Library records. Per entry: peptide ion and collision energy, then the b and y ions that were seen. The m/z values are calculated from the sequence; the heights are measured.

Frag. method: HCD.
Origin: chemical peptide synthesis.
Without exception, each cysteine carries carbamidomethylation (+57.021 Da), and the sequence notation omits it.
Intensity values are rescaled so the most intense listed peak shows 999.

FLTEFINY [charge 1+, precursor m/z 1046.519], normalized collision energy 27
(182.081,11) <y1>
(261.160,420) <b2>
(296.124,381) <y2>
(362.207,251) <b3>
(409.208,114) <y3>
(491.250,999) <b4>
(556.277,128) <y4>
(638.318,984) <b5>
(685.319,38) <y5>
(751.403,302) <b6>
(786.367,36) <y6>
(865.445,101) <b7>

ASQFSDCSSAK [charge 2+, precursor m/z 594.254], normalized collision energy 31
(147.113,145) <y1>
(159.076,204) <b2>
(218.150,69) <y2>
(287.135,170) <b3>
(305.182,93) <y3>
(377.655,98) <y7++>
(392.214,68) <y4>
(434.203,48) <b4>
(552.245,200) <y5>
(558.735,91) <y10++>
(667.272,240) <y6>
(754.304,742) <y7>
(901.372,999) <y8>
(1029.431,64) <y9>

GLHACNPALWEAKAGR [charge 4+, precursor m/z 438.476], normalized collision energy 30
(175.119,86) <y1>
(216.140,19) <y4++>
(232.140,97) <y2>
(251.658,177) <y5++>
(303.178,384) <y3>
(308.172,191) <b3>
(316.180,63) <y6++>
(327.145,51) <b6++>
(366.873,437) <y10+++>
(375.671,238) <b7++>
(379.209,211) <b4>
(409.219,733) <y7++>
(431.272,261) <y4>
(465.761,999) <y8++>
(501.280,592) <y9++>
(502.310,648) <y5>
(539.240,426) <b5>
(549.806,759) <y10++>
(625.293,82) <b11++>
(631.352,936) <y6>
(653.282,631) <b6>
(817.432,521) <y7>
(821.372,16) <b8>
(930.516,171) <y8>
(1001.553,68) <y9>

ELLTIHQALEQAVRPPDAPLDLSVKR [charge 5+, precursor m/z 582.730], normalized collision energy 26
(175.119,92) <y1>
(243.134,999) <b2>
(301.703,194) <y5++>
(303.214,33) <y2>
(356.218,65) <b3>
(359.216,55) <y6++>
(402.282,44) <y3>
(453.756,143) <b8++>
(464.285,207) <y8++>
(489.314,180) <y4>
(499.803,102) <y9++>
(521.639,66) <y14+++>
(545.318,303) <y15+++>
(557.317,76) <y10++>
(567.321,65) <b15+++>
(574.819,134) <b10++>
(588.004,235) <y16+++>
(602.398,60) <y5>
(631.018,138) <y17+++>
(638.848,46) <b11++>
(654.370,94) <y12++>
(674.367,161) <b12++>
(692.392,123) <y19+++>
(717.425,201) <y6>
(732.420,122) <y13++>
(735.078,94) <y20+++>
(780.764,72) <y21+++>
(781.954,116) <y14++>
(817.473,86) <y15++>
(881.502,65) <y16++>
(906.504,138) <b8>
(1019.588,54) <b9>

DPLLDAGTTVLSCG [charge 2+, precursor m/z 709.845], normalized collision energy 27
(213.087,44) <b2>
(236.070,999) <y2>
(323.102,683) <y3>
(326.171,233) <b3>
(436.186,221) <y4>
(439.255,188) <b4>
(554.282,110) <b5>
(625.319,143) <b6>
(682.341,105) <b7>
(783.388,126) <b8>
(884.436,200) <b9>
(983.504,282) <b10>
(1096.589,206) <b11>
(1183.620,65) <b12>

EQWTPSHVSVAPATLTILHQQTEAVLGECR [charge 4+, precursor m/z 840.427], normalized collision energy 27
(175.119,130) <y1>
(258.108,248) <b2>
(317.652,63) <y5++>
(335.150,98) <y2>
(464.192,58) <y3>
(521.214,531) <y4>
(611.796,77) <b11++>
(634.298,401) <y5>
(713.041,263) <y19+++>
(714.338,178) <y12++>
(733.366,142) <y6>
(736.720,97) <y20+++>
(746.365,77) <b14++>
(770.880,81) <y13++>
(775.738,123) <b21+++>
(804.403,236) <y7>
(827.422,178) <y14++>
(852.434,76) <b23+++>
(853.431,66) <b16++>
(877.462,56) <y24+++>
(877.946,291) <y15++>
(906.473,68) <y25+++>
(934.488,192) <y16++>
(938.824,290) <y26+++>
(946.831,66) <b26+++>
(966.515,79) <b18++>
(972.506,173) <y27+++>
(985.012,330) <y17++>
(1020.531,211) <y18++>
(1034.533,452) <y28+++>
(1069.057,999) <y19++>
(1104.576,190) <y20++>
(1154.110,66) <y21++>
(1197.626,166) <y22++>
(1222.585,256) <b11>
(1247.160,87) <y23++>
(1313.667,89) <b24++>

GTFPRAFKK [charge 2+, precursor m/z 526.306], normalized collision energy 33
(147.113,510) <y1>
(159.076,122) <b2>
(275.208,93) <y2>
(373.737,127) <y6++>
(422.276,14) <y3>
(447.271,188) <y7++>
(453.253,21) <b8++>
(493.313,21) <y4>
(497.795,57) <y8++>
(559.299,69) <b5>
(630.336,86) <b6>
(649.414,26) <y5>
(746.467,743) <y6>
(777.404,291) <b7>
(893.536,244) <y7>
(905.499,999) <b8>

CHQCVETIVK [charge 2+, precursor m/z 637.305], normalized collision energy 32
(147.113,513) <y1>
(246.181,508) <y2>
(298.097,999) <b2>
(343.131,33) <b5++>
(359.265,87) <y3>
(407.652,75) <b6++>
(426.155,305) <b3>
(458.176,127) <b7++>
(460.313,178) <y4>
(488.760,14) <y8++>
(557.290,336) <y9++>
(586.186,144) <b4>
(589.356,110) <y5>
(685.254,199) <b5>
(688.424,75) <y6>
(814.297,215) <b6>
(848.455,280) <y7>
(915.345,370) <b7>
(976.513,441) <y8>
(1028.429,215) <b8>
(1113.572,12) <y9>
(1127.497,62) <b9>

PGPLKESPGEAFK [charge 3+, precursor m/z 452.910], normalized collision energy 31
(147.113,414) <y1>
(155.081,664) <b2>
(252.134,104) <b3>
(294.181,195) <y2>
(311.682,100) <b6++>
(324.671,773) <y6++>
(355.198,183) <b7++>
(365.218,451) <y3>
(368.187,75) <y7++>
(432.235,41) <b9++>
(493.313,110) <b5>
(494.261,67) <y4>
(496.756,227) <y9++>
(532.275,96) <b11++>
(551.282,364) <y5>
(553.298,86) <y10++>
(601.824,495) <y11++>
(630.335,999) <y12++>
(648.335,791) <y6>
(709.388,105) <b7>
(735.367,320) <y7>
(864.410,324) <y8>
(992.505,146) <y9>
(1063.542,69) <b11>
(1105.589,62) <y10>